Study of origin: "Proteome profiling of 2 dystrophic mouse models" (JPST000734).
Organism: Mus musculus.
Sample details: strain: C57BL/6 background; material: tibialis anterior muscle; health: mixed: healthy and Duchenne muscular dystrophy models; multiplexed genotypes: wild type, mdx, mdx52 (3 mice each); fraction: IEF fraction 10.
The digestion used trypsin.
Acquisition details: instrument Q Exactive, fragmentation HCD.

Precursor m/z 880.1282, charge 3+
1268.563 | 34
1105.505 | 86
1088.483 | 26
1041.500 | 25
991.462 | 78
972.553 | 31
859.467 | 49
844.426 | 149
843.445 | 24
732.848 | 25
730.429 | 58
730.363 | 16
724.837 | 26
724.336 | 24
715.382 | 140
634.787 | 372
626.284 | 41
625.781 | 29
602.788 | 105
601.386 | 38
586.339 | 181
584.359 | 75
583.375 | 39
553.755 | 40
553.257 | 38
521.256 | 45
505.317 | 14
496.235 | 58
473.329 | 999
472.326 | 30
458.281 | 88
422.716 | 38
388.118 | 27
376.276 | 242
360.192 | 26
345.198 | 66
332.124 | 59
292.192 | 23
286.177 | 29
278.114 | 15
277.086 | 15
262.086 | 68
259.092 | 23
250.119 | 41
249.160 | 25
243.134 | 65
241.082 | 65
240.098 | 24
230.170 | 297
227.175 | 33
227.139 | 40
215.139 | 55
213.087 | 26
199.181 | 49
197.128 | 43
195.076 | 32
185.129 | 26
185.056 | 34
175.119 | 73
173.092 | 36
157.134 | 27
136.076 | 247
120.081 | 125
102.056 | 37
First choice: [TMT6plex]-DLQEEM[Oxidation]NYITAIIEEQPK[TMT6plex]
ID confidence: 0.99
Not ruled out: none found
Matched intensity: 71% | Cleavages seen: 14 of 17 | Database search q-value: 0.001 | From protein: Protein farnesyltransferase/geranylgeranyltransferase type-1 subunit alpha (Fnta, Q61239) | Position in protein: 147-164 | Protein's organism: Mus musculus | Measured neutral mass: 2637.363 Da | Residues whose order the peaks leave open: I9-I12
Labelled peaks:
1268.563 | 34 "b8"
1105.505 | 86 "b7"
1088.483 | 26 "b7-NH3"
1041.500 | 25 "b7-CH4SO"
991.462 | 78 "b6"
972.553 | 31 "y6"
859.467 | 49 "y5"
844.426 | 149 "b5"
843.445 | 24 "?"
732.848 | 25 "?"
730.429 | 58 "y4"
730.363 | 16 "?"
724.837 | 26 "?"
724.336 | 24 "?"
715.382 | 140 "b4"
634.787 | 372 "?"
626.284 | 41 "?"
625.781 | 29 "?"
602.788 | 105 "?"
601.386 | 38 "y3"
586.339 | 181 "b3"
584.359 | 75 "y3-NH3"
583.375 | 39 "y3-H2O"
553.755 | 40 "?"
553.257 | 38 "?"
521.256 | 45 "?"
505.317 | 14 "?"
496.235 | 58 "?"
473.329 | 999 "y2"
472.326 | 30 "?"
458.281 | 88 "b2"
422.716 | 38 "?"
388.118 | 27 "?"
376.276 | 242 "y1"
360.192 | 26 "?"
345.198 | 66 "b1"
332.124 | 59 "?"
292.192 | 23 "?"
286.177 | 29 "internal ITA"
278.114 | 15 "internal NY"
277.086 | 15 "internal EM[Oxidation]"
262.086 | 68 "internal M[Oxidation]N"
259.092 | 23 "internal EE"
250.119 | 41 "internal NY-CO"
249.160 | 25 "?"
243.134 | 65 "internal IE"
241.082 | 65 "internal EE-H2O"
240.098 | 24 "?"
230.170 | 297 "intact tag"
227.175 | 33 "internal II"
227.139 | 40 "?"
215.139 | 55 "internal IT"
213.087 | 26 "?"
199.181 | 49 "internal II-CO"
197.128 | 43 "internal IT-H2O"
195.076 | 32 "?"
185.129 | 26 "internal AI"
185.056 | 34 "?"
175.119 | 73 "?"
173.092 | 36 "internal TA"
157.134 | 27 "internal AI-CO"
136.076 | 247 "imm(Y)"
120.081 | 125 "?"
102.056 | 37 "imm(E)"